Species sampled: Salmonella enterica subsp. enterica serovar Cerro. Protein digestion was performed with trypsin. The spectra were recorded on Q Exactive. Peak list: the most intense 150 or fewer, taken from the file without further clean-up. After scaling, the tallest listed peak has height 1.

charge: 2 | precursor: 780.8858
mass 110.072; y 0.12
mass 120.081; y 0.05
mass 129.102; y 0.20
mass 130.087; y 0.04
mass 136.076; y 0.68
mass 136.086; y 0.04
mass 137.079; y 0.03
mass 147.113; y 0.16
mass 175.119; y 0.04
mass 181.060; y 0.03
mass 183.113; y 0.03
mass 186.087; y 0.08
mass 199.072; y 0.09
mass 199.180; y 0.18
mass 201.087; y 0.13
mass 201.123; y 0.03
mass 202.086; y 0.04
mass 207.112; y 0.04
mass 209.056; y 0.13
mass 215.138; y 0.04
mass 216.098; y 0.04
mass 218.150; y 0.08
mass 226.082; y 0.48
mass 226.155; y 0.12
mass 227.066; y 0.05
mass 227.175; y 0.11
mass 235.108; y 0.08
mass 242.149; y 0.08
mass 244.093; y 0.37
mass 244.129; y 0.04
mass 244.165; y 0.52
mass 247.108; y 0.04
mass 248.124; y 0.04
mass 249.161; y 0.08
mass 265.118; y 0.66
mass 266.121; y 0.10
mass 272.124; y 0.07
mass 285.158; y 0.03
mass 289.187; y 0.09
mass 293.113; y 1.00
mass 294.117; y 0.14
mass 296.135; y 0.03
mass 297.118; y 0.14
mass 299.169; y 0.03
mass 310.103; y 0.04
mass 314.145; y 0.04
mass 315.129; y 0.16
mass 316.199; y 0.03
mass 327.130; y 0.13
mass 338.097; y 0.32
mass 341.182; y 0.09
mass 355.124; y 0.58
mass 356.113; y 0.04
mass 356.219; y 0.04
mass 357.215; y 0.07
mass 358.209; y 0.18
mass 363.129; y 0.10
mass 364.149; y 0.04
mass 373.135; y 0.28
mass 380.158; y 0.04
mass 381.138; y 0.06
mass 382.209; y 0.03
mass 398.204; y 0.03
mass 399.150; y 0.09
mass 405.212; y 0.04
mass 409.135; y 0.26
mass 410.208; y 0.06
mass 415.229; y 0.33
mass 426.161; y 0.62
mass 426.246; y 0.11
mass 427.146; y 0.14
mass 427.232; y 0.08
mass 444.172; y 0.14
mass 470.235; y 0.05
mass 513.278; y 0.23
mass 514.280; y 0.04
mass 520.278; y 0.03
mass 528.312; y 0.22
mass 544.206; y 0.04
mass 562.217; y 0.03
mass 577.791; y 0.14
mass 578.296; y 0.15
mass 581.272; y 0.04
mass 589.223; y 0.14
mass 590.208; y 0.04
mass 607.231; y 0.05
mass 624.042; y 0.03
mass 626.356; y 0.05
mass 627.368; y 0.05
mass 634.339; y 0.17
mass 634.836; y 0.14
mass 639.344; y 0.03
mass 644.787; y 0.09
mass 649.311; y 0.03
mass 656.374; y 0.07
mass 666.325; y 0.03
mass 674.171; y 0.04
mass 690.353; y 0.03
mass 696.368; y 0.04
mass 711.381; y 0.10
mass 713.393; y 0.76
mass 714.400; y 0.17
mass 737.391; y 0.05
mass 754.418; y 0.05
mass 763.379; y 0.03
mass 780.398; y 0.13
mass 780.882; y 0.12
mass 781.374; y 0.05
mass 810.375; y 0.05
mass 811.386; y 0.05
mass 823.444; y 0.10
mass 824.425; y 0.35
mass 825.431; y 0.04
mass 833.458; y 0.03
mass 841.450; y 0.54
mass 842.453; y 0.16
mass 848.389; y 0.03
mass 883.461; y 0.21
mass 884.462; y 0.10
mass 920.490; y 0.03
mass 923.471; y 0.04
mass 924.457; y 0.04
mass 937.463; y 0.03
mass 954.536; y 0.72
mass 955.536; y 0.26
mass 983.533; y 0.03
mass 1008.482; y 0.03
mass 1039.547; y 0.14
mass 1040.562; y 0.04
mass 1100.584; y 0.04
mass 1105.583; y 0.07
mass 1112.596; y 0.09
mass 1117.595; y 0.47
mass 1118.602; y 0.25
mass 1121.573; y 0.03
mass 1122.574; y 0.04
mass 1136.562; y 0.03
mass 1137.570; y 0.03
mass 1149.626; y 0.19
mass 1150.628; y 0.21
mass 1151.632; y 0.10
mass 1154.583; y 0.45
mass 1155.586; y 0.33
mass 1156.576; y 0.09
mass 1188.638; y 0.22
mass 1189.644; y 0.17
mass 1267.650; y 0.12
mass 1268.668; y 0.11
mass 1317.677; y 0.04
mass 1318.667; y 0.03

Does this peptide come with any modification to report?
No modification to report.

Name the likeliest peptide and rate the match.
{"ENEAYLQGQLGNPK": "almost certain"}

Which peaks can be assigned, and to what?
y1-H2O at 129.102; y1-NH3 at 130.087; immonium Y at 136.076; immonium Y 13C at 137.079; y1 at 147.113; int QG at 186.087; int EA at 201.087; int AY-CO at 207.112; a2 at 216.098; b2-H2O at 226.082; y2-H2O at 226.155; b2-NH3 at 227.066; int AY at 235.108; int LQ at 242.149; b2 at 244.093; y2 at 244.165; int LGN at 285.158; int NEA-H2O at 297.118; int LQG at 299.169; int QGQ at 314.145; int NEA at 315.129; y3-NH3 at 341.182; b3-H2O at 355.124; b3-NH3 at 356.113; y3 at 358.209; int EAY at 364.149; b3 at 373.135; int LGNP at 382.209; y4-NH3 at 398.204; int YLQ at 405.212; y4 at 415.229; b4-H2O at 426.161; b4-NH3 at 427.146; int LQGQ at 427.232; b4 at 444.172; y5 at 528.312; b5-H2O at 589.223; b5-NH3 at 590.208; b5 at 607.231; y6-NH3 at 639.344; y6 at 656.374; y7-NH3 at 696.368; y7 at 713.393; y7 13C at 714.400; precursor++ at 780.882; y8-NH3 at 824.425; y8-NH3 13C at 825.431; y8 at 841.450; y8 13C at 842.453; y9 at 954.536; y9 13C at 955.536; y10-NH3 at 1100.584; y10 at 1117.595; y10 13C at 1118.602; y11 at 1188.638; y11 13C at 1189.644; y12 at 1317.677

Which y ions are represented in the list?
y1, y2, y3, y4, y5, y6, y7, y8, y9, y10, y11 and y12.

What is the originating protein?
Fructose-bisphosphate aldolase (fbaA, A0A2T9QBK3), residues 306 to 319.

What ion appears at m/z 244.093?
For m/z 244.093, the assignment is b2: the first 2 residues (EN), charge 1+.